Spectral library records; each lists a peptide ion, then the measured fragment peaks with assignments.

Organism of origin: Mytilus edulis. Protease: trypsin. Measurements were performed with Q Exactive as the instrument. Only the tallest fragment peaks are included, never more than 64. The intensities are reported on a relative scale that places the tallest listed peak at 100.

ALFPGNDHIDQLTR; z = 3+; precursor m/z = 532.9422
1168.57[17] <y10>
1111.55[7] <y9>
997.50[11] <y8>
901.45[4]
882.48[46] <y7>
877.39[5]
865.45[3] <y7-NH3>
789.40[4]
755.40[4]
749.32[11]
745.42[49] <y6>
706.85[11] <y12(2+)>
698.34[5] <y12-NH3(2+)>
668.27[3]
652.27[4]
633.32[100] <y11(2+)>
632.33[60] <y5>
624.80[20] <y11-NH3(2+)>
624.31[14] <y11-H2O(2+)>
620.35[5]
615.31[5] <y5-NH3>
606.30[4]
590.28[4]
584.79[40] <y10(2+)>
576.28[8] <y10-H2O(2+)+i>
575.78[5] <y10-H2O(2+)>
567.27[4]
556.28[11] <y9(2+)>
547.76[4] <y9-NH3(2+)>
537.24[4]
521.21[24] <internal PGNDH>
517.31[50] <y4>
503.20[4]
500.29[5] <y4-NH3>
499.30[5] <y4-H2O>
493.21[9]
476.19[4]
441.74[16] <y7(2+)>
424.15[7] <internal GNDH>
422.54[22] <y11(3+)>
396.16[6]
389.25[7] <y3>
384.15[26] <internal PGND>
375.16[3]
287.17[3]
276.17[11] <y2>
269.12[10] <internal PGN>
261.11[3]
259.14[3] <y2-NH3>
253.09[4] <internal DH>
251.15[3] <internal HI>
245.13[3] <internal FP>
239.09[4]
233.16[6]
223.15[4] <internal HI-CO>
217.13[4] <internal FP-CO>
185.13[31] <b2>
175.12[21] <y1>
157.13[59] <a2>
155.08[7] <internal PG>
136.07[5]
129.10[6]
120.08[100] <F immonium>
110.07[13] <H immonium>
Reliability: almost certain

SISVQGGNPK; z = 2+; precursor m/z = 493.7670
844.47[1]
816.42[1]
786.41[38] <y8>
769.38[2] <y8-NH3>
759.40[1]
745.39[1]
702.39[9]
699.38[9] <y7>
695.41[3]
638.39[8]
605.33[11]
600.31[19] <y6>
583.28[12] <y6-NH3>
582.30[5]
543.25[3]
541.33[4]
508.28[1]
472.25[17] <y5>
415.23[2] <y4>
358.21[3] <y3>
357.15[6] <internal QGGN>
351.70[14]
341.18[2] <y3-NH3>
340.12[2]
339.14[1]
315.17[3] <internal SVQ>
312.13[1]
303.17[2]
296.16[1]
291.65[3]
288.16[7] <b3>
286.11[1]
276.13[2]
270.14[17] <b3-H2O>
244.16[21] <y2>
241.09[4]
229.09[3] <internal GGN>
226.15[8] <y2-H2O>
218.15[5]
201.12[22] <b2>
187.11[6] <internal SV>
184.07[4]
175.12[5]
173.13[100] <a2>
172.07[5] <internal GN>
159.11[17] <internal SV-CO>
147.11[8] <y1>
141.10[2]
130.09[4] <y1-NH3>
129.10[21] <y1-H2O>
128.11[4]
127.09[3]
127.05[4]
120.08[3]
115.05[5] <internal GG>
110.07[4]
105.07[2]
101.07[6] <Q immonium>
87.06[7] <N immonium>
86.10[25] <L/I immonium>
84.08[11] <K-NH3 immonium>
84.04[5] <Q-NH3 immonium>
72.08[7] <V immonium>
70.07[15] <P immonium>
Reliability: almost certain